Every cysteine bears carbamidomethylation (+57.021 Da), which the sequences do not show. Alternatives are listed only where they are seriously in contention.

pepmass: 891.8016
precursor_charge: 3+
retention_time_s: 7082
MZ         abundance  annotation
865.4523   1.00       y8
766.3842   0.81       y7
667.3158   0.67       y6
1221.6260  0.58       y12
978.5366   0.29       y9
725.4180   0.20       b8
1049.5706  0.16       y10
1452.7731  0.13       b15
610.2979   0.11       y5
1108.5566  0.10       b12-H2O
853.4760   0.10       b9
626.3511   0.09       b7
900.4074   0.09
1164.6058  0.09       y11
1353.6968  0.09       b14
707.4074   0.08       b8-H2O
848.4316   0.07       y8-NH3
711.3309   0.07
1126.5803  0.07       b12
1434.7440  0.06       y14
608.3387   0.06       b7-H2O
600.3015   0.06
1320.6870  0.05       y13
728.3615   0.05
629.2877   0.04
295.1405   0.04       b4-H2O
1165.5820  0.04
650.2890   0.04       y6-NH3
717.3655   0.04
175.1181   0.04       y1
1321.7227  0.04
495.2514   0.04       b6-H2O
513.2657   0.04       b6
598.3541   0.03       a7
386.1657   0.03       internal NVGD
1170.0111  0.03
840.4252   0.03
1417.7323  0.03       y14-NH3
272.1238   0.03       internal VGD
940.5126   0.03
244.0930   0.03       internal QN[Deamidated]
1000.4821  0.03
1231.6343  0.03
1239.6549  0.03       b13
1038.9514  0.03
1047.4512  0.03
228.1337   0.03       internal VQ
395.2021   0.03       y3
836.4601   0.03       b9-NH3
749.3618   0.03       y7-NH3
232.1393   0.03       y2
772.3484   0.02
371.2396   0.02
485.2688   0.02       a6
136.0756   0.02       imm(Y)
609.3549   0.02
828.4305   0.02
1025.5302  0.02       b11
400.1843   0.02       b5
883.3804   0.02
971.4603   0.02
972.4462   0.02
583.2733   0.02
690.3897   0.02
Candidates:
- GPSASLLVQN[Deamidated]GTLNVGDAIVVGNTYGR (prob. 0.95)
Elemental formula: C115H189N33O40
Precursor mass error: +2.2 ppm
Explained intensity: 87%
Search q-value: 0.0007
Source protein: Translation initiation factor IF-2 (infB, P65133)
Order not shown by the fragments: G1-S5, N10-G11, N23-T24

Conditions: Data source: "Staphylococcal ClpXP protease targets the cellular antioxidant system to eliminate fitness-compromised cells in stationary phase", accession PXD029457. The specimen is from Staphylococcus aureus. Protease used: trypsin. The instrument was Orbitrap Fusion Lumos.